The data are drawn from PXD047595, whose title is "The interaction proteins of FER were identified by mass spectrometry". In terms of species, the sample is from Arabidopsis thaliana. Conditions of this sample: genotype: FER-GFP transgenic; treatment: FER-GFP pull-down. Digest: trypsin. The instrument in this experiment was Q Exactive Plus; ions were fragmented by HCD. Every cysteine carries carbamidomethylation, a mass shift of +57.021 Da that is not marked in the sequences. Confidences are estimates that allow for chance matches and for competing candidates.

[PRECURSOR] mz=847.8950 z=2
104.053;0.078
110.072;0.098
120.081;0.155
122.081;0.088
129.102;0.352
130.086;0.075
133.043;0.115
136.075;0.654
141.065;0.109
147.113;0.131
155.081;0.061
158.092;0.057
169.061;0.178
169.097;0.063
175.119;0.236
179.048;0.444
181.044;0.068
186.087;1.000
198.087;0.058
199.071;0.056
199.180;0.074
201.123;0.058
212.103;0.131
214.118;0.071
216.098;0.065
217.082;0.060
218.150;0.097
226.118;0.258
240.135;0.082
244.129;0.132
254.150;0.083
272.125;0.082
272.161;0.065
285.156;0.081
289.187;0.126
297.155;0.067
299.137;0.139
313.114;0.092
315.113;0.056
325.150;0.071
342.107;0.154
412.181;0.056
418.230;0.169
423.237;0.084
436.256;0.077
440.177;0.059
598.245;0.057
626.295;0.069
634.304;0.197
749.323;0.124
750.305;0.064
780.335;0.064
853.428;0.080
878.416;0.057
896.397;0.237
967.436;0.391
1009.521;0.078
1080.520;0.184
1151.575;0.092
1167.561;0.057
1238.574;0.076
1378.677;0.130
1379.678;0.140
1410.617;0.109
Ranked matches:
1. ANVGDSALAFDSEEAAK | 99%
Precursor error: -2.4 ppm | Explained intensity: 46% | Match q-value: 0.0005 | Observed mass: 1693.775 Da | Order not fixed by the main ion series: A1-N2, G4-A7, F10-D11, S12-E13
Peak identities:
- 147.113: y1
- 218.150: y2
- 289.187: y3
- 418.230: y4
- 634.304: y6
- 896.397: y8
- 967.436: y9
- 1080.520: y10
- 186.087: b2
- 285.156: b3
- 129.102: y1-18
- 130.086: y1-17
- 201.123: y2-17
- 272.161: y3-17
- 169.061: b2-17
- 325.150: b4-17
- 440.177: b5-17
- 598.245: b7-17
- 158.092: a2
- 199.071: internal SE-18
- 214.118: internal NV
- 217.082: internal SE
- 272.125: internal VGD
- 120.081: imm F